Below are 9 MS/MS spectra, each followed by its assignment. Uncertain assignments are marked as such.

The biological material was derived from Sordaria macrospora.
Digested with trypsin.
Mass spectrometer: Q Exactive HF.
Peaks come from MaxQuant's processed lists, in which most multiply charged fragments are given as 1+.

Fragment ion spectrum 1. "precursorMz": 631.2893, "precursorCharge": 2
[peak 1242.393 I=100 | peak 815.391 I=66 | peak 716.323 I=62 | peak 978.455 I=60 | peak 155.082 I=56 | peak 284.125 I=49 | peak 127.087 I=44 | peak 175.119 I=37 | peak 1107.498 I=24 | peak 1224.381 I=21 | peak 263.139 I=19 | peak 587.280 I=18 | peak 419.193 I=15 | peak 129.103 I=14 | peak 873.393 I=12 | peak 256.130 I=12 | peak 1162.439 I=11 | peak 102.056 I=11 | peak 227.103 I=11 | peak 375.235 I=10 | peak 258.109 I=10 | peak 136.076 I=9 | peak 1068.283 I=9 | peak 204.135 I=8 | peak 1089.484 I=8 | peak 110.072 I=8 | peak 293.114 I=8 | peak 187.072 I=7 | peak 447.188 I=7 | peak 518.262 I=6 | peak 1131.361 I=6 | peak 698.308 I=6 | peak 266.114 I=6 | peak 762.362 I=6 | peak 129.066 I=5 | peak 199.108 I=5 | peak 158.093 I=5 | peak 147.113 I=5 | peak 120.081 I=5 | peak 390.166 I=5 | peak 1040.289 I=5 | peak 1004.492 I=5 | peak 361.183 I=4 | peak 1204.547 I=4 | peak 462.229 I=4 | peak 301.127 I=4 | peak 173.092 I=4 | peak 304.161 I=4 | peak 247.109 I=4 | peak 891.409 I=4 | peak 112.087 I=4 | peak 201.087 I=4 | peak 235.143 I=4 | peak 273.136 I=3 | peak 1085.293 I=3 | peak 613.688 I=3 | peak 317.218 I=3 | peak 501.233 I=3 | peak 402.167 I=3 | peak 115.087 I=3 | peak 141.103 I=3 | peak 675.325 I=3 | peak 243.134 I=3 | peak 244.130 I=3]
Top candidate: GPEYVEDD(-18.01)SIR
Match confidence: 0.45
Alternatives: GPEYVED(-18.01)DSIR, probability 0.45
The site of the modification is ambiguous.
Explained peaks, assuming the first: 175.119 y1 | 375.235 y3 | 587.280 y5 | 716.323 y6 | 815.391 y7 | 978.455 y8 | 1107.498 y9 | 1204.547 y10 | 155.082 b2 | 284.125 b3 | 447.188 b4 | 158.093 y1-NH3 | 698.308 y6-H2O | 1089.484 y9-H2O | 266.114 b3-H2O | 127.087 a2 | 256.130 a3 | 419.193 a4 | 199.108 int PE-CO | 227.103 int PE | 235.143 int YV-CO | 263.139 int YV | 293.114 int EY | 390.166 int PEY | 102.056 imm(E) | 112.087 imm(R-NH3) | 136.076 imm(Y)

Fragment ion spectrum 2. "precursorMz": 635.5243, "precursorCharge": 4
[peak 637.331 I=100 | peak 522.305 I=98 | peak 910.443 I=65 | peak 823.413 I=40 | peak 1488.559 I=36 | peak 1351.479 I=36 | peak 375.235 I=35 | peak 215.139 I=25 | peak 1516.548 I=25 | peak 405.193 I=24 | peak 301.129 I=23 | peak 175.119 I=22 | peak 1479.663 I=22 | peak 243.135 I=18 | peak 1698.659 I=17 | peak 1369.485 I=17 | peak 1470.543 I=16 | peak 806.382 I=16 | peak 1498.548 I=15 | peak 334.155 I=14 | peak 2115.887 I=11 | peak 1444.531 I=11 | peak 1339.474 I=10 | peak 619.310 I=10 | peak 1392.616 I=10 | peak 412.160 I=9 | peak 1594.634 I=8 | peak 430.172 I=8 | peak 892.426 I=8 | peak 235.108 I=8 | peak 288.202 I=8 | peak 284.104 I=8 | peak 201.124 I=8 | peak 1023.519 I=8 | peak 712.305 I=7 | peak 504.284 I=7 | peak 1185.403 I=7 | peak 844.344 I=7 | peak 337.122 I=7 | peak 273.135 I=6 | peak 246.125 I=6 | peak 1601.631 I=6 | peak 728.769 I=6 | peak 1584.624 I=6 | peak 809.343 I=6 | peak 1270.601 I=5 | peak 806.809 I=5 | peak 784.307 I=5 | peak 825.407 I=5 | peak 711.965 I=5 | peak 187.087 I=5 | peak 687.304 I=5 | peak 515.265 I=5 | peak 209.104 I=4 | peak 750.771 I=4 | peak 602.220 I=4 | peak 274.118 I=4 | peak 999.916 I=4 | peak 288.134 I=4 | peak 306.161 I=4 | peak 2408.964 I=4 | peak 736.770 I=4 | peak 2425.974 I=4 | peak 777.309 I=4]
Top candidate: IEYHADDTDSPSFLSWDFSLR + a calcium ion in place of two protons (+37.947 Da) (site open)
Match confidence: 0.90
Alternatives: none found
Explained peaks: 175.119 y1 | 288.202 y2 | 375.235 y3 | 522.305 y4 | 637.331 y5 | 823.413 y6 | 910.443 y7 | 1023.519 y8 | 711.965 y18³⁺ | 2425.974 y20 | 809.343 y20³⁺ | 243.135 b2 | 844.344 b7 | 1185.403 b10 | 1369.485 b12 | 1516.548 b13 | 806.382 y6-NH3 | 892.426 y7-H2O | 2115.887 y18-H2O | 2408.964 y20-NH3 | 1351.479 b12-H2O | 1498.548 b13-H2O | 1698.659 b15-H2O | 215.139 a2 | 1488.559 a13 | 201.124 int LS | 209.104 int HA | 235.108 int SF | 246.125 int SW-CO | 273.135 int YH-CO | 274.118 int SW | 301.129 int YH | 412.160 int EYH-H2O | 430.172 int EYH | 712.305 y18³⁺ 13C

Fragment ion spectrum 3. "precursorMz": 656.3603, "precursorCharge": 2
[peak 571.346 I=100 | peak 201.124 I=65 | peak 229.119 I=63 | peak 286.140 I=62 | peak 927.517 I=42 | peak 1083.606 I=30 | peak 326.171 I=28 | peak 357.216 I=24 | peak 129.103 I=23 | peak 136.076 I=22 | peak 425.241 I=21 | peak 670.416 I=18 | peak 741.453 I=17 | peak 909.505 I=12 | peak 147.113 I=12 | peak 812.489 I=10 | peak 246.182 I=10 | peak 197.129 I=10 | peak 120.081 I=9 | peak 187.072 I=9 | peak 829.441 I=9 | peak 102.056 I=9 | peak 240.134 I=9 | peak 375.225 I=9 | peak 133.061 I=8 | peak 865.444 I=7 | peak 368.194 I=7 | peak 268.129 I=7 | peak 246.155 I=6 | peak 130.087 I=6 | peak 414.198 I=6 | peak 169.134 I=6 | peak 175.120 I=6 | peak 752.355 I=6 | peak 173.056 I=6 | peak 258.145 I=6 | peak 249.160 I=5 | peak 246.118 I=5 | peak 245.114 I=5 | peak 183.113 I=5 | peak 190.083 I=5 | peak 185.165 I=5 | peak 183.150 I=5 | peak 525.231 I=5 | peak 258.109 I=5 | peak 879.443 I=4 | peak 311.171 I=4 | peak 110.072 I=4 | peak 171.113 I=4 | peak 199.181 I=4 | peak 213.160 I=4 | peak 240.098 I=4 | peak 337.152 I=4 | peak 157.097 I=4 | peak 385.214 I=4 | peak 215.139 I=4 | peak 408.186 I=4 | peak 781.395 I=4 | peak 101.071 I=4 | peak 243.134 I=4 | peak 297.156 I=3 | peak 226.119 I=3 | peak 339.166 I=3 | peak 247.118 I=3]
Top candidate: VEGVS(+27.99)AAVPVEVK
Match confidence: 0.90
Alternatives: none found
Mass error: -1.6 ppm
Bond coverage: 10 of 12
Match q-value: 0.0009
Explained peaks: 147.113 y1 | 246.182 y2 | 375.225 y3 | 571.346 y5 | 670.416 y6 | 741.453 y7 | 812.489 y8 | 927.517 y9 | 1083.606 y11 | 229.119 b2 | 286.140 b3 | 385.214 b4 | 129.103 y1-H2O | 130.087 y1-NH3 | 357.216 y3-H2O | 909.505 y9-H2O | 268.129 b3-H2O | 201.124 a2 | 258.145 a3 | 157.097 int GV | 169.134 int VP-CO | 171.113 int AV | 187.072 int EG | 197.129 int VP | 240.098 int S(+27.99)AA-H2O | 258.109 int S(+27.99)AA | 326.171 int PVE | 425.241 int VPVE | 102.056 imm(E)

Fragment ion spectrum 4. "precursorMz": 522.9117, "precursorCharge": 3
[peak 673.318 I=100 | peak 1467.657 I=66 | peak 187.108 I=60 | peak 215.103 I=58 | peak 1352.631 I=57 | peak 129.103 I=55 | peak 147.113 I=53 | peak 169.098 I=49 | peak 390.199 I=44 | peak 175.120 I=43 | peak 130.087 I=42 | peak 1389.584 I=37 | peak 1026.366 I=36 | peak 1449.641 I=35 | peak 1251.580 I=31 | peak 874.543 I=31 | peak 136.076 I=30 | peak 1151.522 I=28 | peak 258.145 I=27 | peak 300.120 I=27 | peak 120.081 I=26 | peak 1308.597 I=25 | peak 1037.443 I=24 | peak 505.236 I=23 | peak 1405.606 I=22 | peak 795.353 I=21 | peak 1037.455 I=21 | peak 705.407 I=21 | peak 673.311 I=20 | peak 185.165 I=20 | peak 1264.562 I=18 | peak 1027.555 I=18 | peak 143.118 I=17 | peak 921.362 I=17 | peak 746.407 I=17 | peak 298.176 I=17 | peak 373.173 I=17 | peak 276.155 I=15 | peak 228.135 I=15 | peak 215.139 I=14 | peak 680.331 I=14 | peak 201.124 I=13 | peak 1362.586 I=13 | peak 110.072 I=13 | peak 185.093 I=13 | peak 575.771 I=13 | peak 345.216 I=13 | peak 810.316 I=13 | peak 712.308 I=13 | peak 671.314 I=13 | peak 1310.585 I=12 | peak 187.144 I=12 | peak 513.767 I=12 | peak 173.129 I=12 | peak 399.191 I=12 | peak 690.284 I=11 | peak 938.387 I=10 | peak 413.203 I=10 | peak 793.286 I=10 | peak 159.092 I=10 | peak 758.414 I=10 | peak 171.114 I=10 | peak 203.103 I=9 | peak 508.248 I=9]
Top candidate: VDTTLVQDPADNEK with a sodium ion in place of a proton (+21.982 Da); the site is not settled
Match confidence: 0.90
Alternatives: none found
Explained peaks: 147.113 y1 | 276.155 y2 | 390.199 y3 | 673.318 y6 | 810.316 y7 | 938.387 y8 | 1037.455 y9 | 575.771 y10²⁺ | 1251.580 y11 | 1352.631 y12 | 1467.657 y13 | 215.103 b2 | 129.103 y1-H2O | 130.087 y1-NH3 | 258.145 y2-H2O | 373.173 y3-NH3 | 921.362 y8-NH3 | 1449.641 y13-H2O | 399.191 b4-H2O | 187.108 a2 | 169.098 int PA | 185.093 int TT-H2O | 187.144 int TL-CO | 203.103 int TT | 215.139 int TL | 228.135 int VQ

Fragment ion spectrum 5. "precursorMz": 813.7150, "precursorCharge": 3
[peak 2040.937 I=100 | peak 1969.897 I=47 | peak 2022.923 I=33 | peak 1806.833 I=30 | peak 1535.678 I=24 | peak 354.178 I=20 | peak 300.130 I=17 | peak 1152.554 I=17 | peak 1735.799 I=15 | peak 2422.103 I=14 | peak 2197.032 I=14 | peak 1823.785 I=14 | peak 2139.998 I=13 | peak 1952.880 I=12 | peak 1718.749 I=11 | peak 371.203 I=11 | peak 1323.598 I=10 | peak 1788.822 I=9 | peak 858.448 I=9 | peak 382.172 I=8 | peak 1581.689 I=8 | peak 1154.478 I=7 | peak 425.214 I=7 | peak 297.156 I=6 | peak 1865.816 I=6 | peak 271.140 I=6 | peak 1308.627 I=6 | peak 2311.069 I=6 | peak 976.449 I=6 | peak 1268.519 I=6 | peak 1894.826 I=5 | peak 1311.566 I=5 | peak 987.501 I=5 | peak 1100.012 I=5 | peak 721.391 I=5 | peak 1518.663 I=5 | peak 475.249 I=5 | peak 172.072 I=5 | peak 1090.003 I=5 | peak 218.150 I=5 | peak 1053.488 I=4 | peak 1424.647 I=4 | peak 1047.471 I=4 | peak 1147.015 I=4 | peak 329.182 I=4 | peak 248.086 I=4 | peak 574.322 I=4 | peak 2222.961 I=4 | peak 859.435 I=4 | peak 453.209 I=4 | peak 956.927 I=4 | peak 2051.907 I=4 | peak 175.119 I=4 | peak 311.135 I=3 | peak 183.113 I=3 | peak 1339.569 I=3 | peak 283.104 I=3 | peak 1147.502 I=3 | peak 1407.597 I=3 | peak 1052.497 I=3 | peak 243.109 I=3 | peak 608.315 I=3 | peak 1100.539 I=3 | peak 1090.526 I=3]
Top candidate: GANGVAYASLPDNAIEHFVEQAK and a potassium ion in place of a proton (+37.956 Da), position not fixed by the fragments
Match confidence: 0.90
Alternatives: none found
Explained peaks: 218.150 y2 | 475.249 y4 | 574.322 y5 | 721.391 y6 | 858.448 y7 | 987.501 y8 | 1535.678 y13 | 1735.799 y15 | 1806.833 y16 | 1969.897 y17 | 2040.937 y18 | 2139.998 y19 | 2197.032 y20 | 2311.069 y21 | 243.109 b3 | 300.130 b4 | 1154.478 b12 | 1268.519 b13 | 1339.569 b14 | 1581.689 b16 | 1718.749 b17 | 1865.816 b18 | 1047.471 b20²⁺ | 1147.015 b22²⁺ | 329.182 y3-NH3 | 1518.663 y13-NH3 | 1788.822 y16-H2O | 1952.880 y17-NH3 | 976.449 y17-H2O²⁺ | 2022.923 y18-H2O | 1090.003 y20-H2O²⁺ | 283.104 b4-NH3 | 382.172 b5-NH3 | 453.209 b6-NH3 | 1311.566 a14 | 172.072 int NG | 271.140 int NGV

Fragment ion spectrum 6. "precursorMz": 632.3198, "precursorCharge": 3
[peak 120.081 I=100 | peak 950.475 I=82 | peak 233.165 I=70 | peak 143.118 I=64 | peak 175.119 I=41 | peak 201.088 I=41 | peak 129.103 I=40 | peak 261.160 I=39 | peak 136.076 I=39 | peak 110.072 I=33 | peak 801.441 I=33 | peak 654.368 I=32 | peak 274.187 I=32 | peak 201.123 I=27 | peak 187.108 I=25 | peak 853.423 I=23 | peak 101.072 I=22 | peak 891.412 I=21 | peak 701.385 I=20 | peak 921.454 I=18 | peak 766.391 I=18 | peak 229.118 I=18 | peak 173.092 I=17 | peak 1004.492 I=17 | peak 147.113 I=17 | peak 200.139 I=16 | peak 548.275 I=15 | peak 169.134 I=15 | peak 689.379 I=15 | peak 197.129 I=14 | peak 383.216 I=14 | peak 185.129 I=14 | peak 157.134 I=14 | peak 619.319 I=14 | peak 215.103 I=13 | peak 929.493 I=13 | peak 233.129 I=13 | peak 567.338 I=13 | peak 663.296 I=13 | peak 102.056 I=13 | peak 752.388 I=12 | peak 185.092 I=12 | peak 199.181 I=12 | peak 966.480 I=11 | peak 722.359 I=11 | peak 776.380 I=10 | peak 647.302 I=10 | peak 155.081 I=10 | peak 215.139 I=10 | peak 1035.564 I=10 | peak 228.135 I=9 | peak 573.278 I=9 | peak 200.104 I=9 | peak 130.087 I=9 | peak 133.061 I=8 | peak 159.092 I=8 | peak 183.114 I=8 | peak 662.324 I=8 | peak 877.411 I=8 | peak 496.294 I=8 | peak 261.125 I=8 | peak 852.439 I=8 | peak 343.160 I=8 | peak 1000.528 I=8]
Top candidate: LPYSE(+57.02)FTAQFSALHAR
Match confidence: 0.65
Alternatives: none found
Explained peaks: 175.119 y1 | 383.216 y3 | 496.294 y4 | 567.338 y5 | 654.368 y6 | 801.441 y7 | 929.493 y8 | 1000.528 y9 | 647.302 b5 | 877.411 b7-H2O | 101.072 imm(Q) | 110.072 imm(H) | 120.081 imm(F) | 136.076 imm(Y)

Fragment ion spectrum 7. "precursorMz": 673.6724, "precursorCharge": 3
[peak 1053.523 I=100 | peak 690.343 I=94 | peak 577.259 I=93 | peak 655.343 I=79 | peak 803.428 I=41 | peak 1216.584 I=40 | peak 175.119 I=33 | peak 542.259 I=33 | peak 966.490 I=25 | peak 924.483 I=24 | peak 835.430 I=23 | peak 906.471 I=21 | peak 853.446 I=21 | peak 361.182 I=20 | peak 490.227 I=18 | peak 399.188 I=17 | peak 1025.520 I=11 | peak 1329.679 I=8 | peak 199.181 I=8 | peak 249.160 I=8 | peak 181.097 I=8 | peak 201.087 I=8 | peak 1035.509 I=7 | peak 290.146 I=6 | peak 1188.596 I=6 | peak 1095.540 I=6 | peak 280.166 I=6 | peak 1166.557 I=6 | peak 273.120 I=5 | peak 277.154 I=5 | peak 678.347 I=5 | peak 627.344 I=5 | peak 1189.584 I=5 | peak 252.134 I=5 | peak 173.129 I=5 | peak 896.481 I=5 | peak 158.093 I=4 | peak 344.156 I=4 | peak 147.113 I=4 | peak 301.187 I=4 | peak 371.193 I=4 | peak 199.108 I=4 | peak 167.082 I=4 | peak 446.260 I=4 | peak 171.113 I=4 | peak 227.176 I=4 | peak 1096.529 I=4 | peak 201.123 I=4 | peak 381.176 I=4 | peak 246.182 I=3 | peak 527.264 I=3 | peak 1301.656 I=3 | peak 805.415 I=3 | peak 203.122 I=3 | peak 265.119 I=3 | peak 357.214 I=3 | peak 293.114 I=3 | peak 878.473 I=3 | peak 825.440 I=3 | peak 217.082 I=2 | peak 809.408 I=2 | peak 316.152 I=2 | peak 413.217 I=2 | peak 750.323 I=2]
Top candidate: (+27.99)-LRDEIPTAEYLISEADR
Match confidence: 0.80
Alternatives: none found
Explained peaks: 175.119 y1 | 290.146 y2 | 361.182 y3 | 181.097 y3²⁺ | 490.227 y4 | 577.259 y5 | 690.343 y6 | 803.428 y7 | 966.490 y8 | 1095.540 y9 | 1166.557 y10 | 413.217 b3 | 542.259 b4 | 655.343 b5 | 853.446 b7 | 924.483 b8 | 1053.523 b9 | 527.264 b9²⁺ | 1216.584 b10 | 1329.679 b11 | 158.093 y1-NH3 | 273.120 y2-NH3 | 344.156 y3-NH3 | 835.430 b7-H2O | 906.471 b8-H2O | 1035.509 b9-H2O | 627.344 a5 | 896.481 a8 | 1188.596 a10 | 171.113 int PT-CO | 173.129 int IS-CO | 199.108 int PT | 199.181 int LI-CO | 201.087 int AE | 201.123 int IS | 217.082 int SE | 227.176 int LI | 249.160 int YL-CO | 265.119 int EY-CO | 277.154 int YL | 293.114 int EY | 399.188 int PTAE

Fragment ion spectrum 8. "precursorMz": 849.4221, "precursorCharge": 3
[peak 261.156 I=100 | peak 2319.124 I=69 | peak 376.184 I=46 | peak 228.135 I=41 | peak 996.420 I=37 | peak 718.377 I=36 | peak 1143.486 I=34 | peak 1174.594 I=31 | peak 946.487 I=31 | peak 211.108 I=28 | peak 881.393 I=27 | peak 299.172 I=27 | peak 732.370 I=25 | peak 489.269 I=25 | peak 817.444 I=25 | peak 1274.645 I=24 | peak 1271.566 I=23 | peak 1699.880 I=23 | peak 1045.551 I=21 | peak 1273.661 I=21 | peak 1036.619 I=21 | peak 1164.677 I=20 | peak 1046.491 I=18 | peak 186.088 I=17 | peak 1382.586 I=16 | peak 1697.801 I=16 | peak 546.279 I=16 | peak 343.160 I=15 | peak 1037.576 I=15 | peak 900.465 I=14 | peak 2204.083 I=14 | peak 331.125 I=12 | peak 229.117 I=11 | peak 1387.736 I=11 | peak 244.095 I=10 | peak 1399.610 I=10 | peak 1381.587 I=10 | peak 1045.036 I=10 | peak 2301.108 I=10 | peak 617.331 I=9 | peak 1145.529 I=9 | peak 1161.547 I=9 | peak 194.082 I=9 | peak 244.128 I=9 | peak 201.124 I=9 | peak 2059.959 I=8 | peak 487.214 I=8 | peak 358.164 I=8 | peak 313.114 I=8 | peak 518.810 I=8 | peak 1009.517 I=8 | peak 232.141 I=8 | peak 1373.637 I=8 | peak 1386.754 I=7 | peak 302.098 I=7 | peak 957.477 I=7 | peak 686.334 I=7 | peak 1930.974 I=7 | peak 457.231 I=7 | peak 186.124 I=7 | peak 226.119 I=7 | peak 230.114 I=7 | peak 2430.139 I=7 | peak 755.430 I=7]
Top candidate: VQDDASTEEGKIVEVEVTQLN(+0.98)NK
Match confidence: 0.98
Alternatives: none found
Mass error: +1.9 ppm
Bond coverage: 16 of 22
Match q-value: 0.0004
Explained peaks: 261.156 y2 | 376.184 y3 | 489.269 y4 | 617.331 y5 | 718.377 y6 | 817.444 y7 | 946.487 y8 | 1045.551 y9 | 1174.594 y10 | 1273.661 y11 | 1386.754 y12 | 1930.974 y17 | 1009.517 y18²⁺ | 1045.036 y19²⁺ | 2204.083 y20 | 2319.124 y21 | 228.135 b2 | 343.160 b3 | 244.128 y2-NH3 | 957.477 y17-NH3²⁺ | 2301.108 y21-H2O | 2430.139 y22-NH3 | 211.108 b2-NH3 | 1143.486 b11-NH3 | 186.124 int GK | 201.124 int VT | 229.117 int VE | 230.114 int TQ | 244.095 int QD | 302.098 int DDA | 358.164 int EVE | 457.231 int VEVE

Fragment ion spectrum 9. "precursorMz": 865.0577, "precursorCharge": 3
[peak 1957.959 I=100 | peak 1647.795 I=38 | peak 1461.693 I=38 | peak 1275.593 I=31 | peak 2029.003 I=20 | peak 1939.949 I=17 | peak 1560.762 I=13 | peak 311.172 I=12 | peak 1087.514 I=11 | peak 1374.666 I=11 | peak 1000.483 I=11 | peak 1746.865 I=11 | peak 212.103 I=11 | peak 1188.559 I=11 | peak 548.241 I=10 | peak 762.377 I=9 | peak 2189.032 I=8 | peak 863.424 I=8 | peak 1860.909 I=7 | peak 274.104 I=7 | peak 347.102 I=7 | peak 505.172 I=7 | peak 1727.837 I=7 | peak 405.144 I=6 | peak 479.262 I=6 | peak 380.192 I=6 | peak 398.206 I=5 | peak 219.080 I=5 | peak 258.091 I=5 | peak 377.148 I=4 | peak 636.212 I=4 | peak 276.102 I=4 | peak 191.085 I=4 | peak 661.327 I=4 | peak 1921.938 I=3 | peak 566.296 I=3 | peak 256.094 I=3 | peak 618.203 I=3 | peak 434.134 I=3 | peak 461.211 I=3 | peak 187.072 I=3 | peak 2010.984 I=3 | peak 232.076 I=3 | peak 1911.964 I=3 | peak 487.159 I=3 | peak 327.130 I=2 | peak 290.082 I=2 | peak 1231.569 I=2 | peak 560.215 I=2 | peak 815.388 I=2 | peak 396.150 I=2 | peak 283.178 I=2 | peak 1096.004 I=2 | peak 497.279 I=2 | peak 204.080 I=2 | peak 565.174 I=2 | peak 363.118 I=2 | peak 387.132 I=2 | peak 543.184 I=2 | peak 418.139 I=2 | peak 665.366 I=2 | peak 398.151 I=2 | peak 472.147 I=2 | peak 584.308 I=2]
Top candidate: MSGEC(+57.02)APNVSVSVSTSHTTISGGGS(+27.99)R
Match confidence: 0.80
Alternatives: none found
Explained peaks: 461.211 y5 | 548.241 y6 | 661.327 y7 | 762.377 y8 | 863.424 y9 | 1000.483 y10 | 1087.514 y11 | 1188.559 y12 | 1275.593 y13 | 1374.666 y14 | 1461.693 y15 | 1560.762 y16 | 1647.795 y17 | 1746.865 y18 | 1860.909 y19 | 1957.959 y20 | 2029.003 y21 | 2189.032 y22 | 1231.569 y25²⁺ | 219.080 b2 | 276.102 b3 | 405.144 b4 | 565.174 b5 | 636.212 b6 | 1939.949 y20-H2O | 2010.984 y21-H2O | 258.091 b3-H2O | 387.132 b4-H2O | 618.203 b6-H2O | 191.085 a2 | 377.148 a4 | 187.072 int GE | 204.080 int C(+57.02)A-CO | 212.103 int PN | 232.076 int C(+57.02)A | 256.094 int SGE-H2O | 274.104 int SGE | 290.082 int EC(+57.02) | 311.172 int PNV | 347.102 int GEC(+57.02) | 398.206 int PNVS | 418.139 int GEC(+57.02)A | 434.134 int SGEC(+57.02) | 584.308 int PNVSVS